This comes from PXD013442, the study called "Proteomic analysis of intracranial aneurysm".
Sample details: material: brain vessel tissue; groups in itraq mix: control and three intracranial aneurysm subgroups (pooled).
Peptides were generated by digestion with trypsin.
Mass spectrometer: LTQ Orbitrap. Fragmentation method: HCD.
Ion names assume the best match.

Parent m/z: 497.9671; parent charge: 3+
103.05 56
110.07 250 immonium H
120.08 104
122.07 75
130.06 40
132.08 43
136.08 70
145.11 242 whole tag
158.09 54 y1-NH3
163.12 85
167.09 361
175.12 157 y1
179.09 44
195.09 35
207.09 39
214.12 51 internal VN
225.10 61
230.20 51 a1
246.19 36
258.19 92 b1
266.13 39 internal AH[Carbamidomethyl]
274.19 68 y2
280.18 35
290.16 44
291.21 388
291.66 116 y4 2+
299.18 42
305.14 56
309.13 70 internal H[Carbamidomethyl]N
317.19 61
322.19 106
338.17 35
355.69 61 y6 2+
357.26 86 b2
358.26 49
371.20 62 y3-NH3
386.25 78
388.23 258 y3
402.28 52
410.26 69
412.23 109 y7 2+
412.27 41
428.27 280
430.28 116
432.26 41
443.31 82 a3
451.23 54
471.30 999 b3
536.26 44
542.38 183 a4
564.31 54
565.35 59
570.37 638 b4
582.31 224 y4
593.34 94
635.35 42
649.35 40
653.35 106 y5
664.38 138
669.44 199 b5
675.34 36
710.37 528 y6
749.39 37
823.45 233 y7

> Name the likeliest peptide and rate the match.
1. [iTRAQ4plex]-LVNVVLGAH[Carbamidomethyl]NVR (confidence 0.90)

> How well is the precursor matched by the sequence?
Taking 497.9674 as the calculated m/z, the error equals -0.6 ppm.

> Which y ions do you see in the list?
y1, y2, y3, y4, y5, y6 and y7.